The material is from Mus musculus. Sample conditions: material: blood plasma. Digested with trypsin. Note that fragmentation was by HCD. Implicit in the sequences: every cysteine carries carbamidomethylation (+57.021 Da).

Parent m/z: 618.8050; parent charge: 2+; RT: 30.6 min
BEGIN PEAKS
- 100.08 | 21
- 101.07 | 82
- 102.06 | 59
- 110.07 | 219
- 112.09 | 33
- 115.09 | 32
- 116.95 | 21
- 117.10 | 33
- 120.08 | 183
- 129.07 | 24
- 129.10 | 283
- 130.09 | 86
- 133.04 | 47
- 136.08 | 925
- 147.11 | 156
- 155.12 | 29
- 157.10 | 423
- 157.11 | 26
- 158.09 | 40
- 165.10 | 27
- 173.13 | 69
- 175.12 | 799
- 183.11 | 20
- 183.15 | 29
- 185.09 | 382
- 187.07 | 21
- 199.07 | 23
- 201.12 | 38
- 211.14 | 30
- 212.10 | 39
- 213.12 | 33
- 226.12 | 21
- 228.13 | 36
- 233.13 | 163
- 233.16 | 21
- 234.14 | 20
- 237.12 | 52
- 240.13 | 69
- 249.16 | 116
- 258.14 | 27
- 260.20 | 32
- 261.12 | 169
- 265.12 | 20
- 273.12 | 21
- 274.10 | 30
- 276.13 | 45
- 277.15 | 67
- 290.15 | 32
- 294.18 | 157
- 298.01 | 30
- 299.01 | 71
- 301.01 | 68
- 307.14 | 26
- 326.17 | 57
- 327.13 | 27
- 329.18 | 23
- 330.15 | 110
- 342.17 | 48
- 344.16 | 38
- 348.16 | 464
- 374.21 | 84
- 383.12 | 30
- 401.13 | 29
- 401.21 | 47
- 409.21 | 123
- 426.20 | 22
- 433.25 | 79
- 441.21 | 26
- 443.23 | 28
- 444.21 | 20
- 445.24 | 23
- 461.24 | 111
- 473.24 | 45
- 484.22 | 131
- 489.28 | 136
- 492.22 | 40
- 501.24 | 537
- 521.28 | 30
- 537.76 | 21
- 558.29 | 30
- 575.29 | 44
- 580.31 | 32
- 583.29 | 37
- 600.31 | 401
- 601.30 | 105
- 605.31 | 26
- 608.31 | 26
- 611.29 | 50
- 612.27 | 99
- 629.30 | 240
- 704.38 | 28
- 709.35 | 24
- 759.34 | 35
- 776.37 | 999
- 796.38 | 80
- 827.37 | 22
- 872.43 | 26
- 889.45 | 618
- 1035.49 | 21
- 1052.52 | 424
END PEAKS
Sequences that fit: {"SPYLFQPNDR": "99%"}
Mods: none | Formula: C56H81N15O17 | Monoisotopic mass: 1235.5935 Da | Error: +1.6 ppm | Matched intensity: 69% | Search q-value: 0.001
Identified fragments: 101.07 = Q immonium, 112.09 = R-17 immonium, 120.08 = F immonium, 136.08 = Y immonium, 157.10 = a2, 157.11 = y1-18, 158.09 = y1-17, 175.12 = y1, 185.09 = b2, 212.10 = int PN, 226.12 = int QP, 233.13 = int PY-28, 249.16 = int YL-28, 261.12 = int PY, 273.12 = y2-17, 276.13 = int FQ, 277.15 = int YL, 290.15 = y2, 327.13 = int PND, 330.15 = b3-18, 348.16 = b3, 374.21 = int PYL, 433.25 = a4, 443.23 = b4-18, 461.24 = b4, 484.22 = y4-17, 501.24 = y4, 521.28 = int PYLF, 575.29 = y9^2, 580.31 = a5, 608.31 = b5, 611.29 = y5-18, 612.27 = y5-17, 629.30 = y5, 759.34 = y6-17, 776.37 = y6, 872.43 = y7-17, 889.45 = y7, 1035.49 = y8-17, 1052.52 = y8